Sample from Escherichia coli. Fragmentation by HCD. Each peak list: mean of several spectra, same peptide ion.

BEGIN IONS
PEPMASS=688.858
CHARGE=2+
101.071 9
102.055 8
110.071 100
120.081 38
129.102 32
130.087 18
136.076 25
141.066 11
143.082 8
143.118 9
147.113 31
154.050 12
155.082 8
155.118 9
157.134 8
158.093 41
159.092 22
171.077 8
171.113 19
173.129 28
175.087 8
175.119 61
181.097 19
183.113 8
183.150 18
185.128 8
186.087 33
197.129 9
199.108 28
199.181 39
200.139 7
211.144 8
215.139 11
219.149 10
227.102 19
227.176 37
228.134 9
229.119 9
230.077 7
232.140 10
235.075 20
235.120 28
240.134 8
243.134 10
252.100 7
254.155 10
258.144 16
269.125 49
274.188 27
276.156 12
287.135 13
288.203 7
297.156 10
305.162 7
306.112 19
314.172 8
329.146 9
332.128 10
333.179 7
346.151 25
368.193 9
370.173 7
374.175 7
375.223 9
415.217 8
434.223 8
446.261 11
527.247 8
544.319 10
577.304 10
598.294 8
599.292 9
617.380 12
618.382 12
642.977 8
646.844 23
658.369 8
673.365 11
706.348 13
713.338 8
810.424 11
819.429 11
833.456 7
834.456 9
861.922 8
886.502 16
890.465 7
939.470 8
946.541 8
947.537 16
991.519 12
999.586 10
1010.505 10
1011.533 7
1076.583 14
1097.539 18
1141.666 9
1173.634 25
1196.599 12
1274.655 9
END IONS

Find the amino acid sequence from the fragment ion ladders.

The neutral mass is 1375.701 Da for the 2+ precursor at m/z 688.858.

Series: y; read from: C-terminus; start: water plus a proton (19.018):
y1 147.113: +128.095 = K
y2 276.156: +129.043 = E
y3 375.223: +99.067 = V
y4 446.261: +71.038 = A
y5 577.304: +131.043 = M
y6 706.348: +129.044 = E
y7 819.429: +113.081 = L/I
y8 890.465: +71.036 = A
y9 991.519: +101.054 = T
Step from the last y ion to MH+: 385.19 = residues left unassigned

b ladder as read from the N-terminus, with a proton (1.007) as the base:
b2 186.087: +185.080 = a gap, perhaps A + N, or G + Q
b3 287.135: +101.048 = T

The complement of y 991.519 lies 99.06 from b 287.135: V

Reading, N- to C-terminus: [gap 185.080]TVTALEMAVEK (unresolved stretches are given as masses). Read L as L or I.

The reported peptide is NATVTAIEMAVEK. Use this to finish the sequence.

The gap of 185.080 is NA, calculated 185.080.
Calculated mass 1375.702 Da; observed 1375.701 Da.

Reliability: 99%
Interpreted peaks: 102.055 immonium E; 129.102 y1-H2O; 130.087 y1-NH3; 147.113 y1; 158.093 a2; 186.087 b2; 258.144 y2-H2O; 269.125 b3-H2O; 276.156 y2; 287.135 b3; 314.172 internal AIE; 332.128 internal EMA; 368.193 b4-H2O; 374.175 internal IEM; 375.223 y3; 415.217 internal TAIE; 446.261 y4; 577.304 y5; 706.348 y6; 819.429 y7; 890.465 y8; 991.519 y9; 1173.634 y11-H2O